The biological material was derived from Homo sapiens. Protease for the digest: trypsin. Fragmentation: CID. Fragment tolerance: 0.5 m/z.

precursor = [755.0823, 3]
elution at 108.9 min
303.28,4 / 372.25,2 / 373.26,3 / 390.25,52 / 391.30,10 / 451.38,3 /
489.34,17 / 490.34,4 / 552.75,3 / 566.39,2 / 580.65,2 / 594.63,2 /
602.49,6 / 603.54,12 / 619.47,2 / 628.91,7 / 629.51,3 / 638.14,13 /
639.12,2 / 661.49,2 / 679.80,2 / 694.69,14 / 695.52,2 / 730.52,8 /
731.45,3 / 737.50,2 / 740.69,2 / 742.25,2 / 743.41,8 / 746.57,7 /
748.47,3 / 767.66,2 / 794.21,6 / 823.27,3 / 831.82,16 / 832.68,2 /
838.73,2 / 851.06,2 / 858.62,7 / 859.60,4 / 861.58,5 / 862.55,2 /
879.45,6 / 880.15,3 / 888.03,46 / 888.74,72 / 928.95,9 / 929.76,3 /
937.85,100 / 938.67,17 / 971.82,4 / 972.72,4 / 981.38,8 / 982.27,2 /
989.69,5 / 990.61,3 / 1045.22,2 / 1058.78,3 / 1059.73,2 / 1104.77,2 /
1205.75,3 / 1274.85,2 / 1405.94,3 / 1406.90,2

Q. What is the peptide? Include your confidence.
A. (tmtpro)-NLSELQDTSLQQLVSQR 99%

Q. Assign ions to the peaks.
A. y2 = 303.28 | y3 = 390.25 | y4 = 489.34 | y5 = 602.49 | y7 = 858.62 | y9 = 1058.78 | y11 = 1274.85 | b3 = 619.47 | b4 = 748.47 | b5 = 861.58 | b6 = 989.69 | b8 = 1205.75 | b8++ = 603.54 | b10 = 1405.94 | b11++ = 767.66 | b12++ = 831.82 | b13++ = 888.03 | b14++ = 937.85 | b15++ = 981.38 | y3-NH3 = 373.26 | y11-H2O++ = 628.91 | b10-H2O++ = 694.69 | y11++ or b9-H2O++ = 638.14 | b14-H2O++ or b14-NH3++ = 928.95 | y4 M+1 = 490.34 | y7 M+1 = 859.60 | b5 M+1 = 862.55 | b6 M+1 = 990.61 | y9 M+1 = 1059.73 | b10 M+1 = 1406.90

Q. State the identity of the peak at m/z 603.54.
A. m/z 603.54: b8++, the first 8 residues (NLSELQDT), charge 2+.

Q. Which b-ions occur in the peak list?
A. b3, b4, b5, b6, b8, b10, b11, b12, b13, b14 and b15.